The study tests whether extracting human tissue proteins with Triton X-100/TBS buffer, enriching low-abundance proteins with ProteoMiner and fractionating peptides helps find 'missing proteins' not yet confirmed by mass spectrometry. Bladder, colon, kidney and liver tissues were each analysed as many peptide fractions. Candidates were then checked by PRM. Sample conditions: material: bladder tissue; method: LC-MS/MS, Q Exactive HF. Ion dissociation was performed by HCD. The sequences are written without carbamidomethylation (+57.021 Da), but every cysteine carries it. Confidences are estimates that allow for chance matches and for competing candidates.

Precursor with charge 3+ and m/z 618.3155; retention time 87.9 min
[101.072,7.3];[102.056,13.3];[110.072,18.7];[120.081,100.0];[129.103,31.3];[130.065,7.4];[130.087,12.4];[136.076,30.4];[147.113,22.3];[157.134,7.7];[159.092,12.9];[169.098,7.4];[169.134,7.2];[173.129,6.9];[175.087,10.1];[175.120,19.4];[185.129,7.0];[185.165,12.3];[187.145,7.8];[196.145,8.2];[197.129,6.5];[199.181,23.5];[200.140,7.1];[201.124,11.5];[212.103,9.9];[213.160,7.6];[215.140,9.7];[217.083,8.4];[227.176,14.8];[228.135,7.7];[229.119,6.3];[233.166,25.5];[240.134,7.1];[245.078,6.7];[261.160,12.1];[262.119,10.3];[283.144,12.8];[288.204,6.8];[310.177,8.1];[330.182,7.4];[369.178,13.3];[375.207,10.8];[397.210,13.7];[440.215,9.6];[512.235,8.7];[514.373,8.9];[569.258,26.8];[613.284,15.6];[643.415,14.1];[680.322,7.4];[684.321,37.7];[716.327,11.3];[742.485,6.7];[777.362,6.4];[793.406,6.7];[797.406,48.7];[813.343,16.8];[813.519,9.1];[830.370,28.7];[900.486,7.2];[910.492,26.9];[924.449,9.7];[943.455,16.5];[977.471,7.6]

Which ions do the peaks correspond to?
120.081 [Imm-F], 797.406 [y7], 684.321 [y6], 129.103 [y1-H2O], 136.076 [Imm-Y], 830.370 [b8], 910.492 [y8], 569.258 [b6], 199.181 [internal IL-CO], 147.113 [y1], 813.343 [b8-NH3], 943.455 [b9], 613.284 [y5], 227.176 [internal IL], 397.210 [y3], 369.178 [b4], 102.056 [Imm-E], 130.087 [y1-NH3], 716.327 [b7], 375.207 [internal FNI], 262.119 [internal FN], 440.215 [b5], 512.235 [y4], 217.083 [internal TD], 310.177 [y2], 228.135 [internal NI], 157.134 [internal LA-CO], 169.098 [b2], 240.134 [b3], 200.140 [internal NI-CO], 185.129 [internal LA]

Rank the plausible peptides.
PAAEAEFNILLATDSYK, 0.99

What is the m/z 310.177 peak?
The signal at m/z 310.177 is annotated y2: the last 2 residues (YK), charge 1+.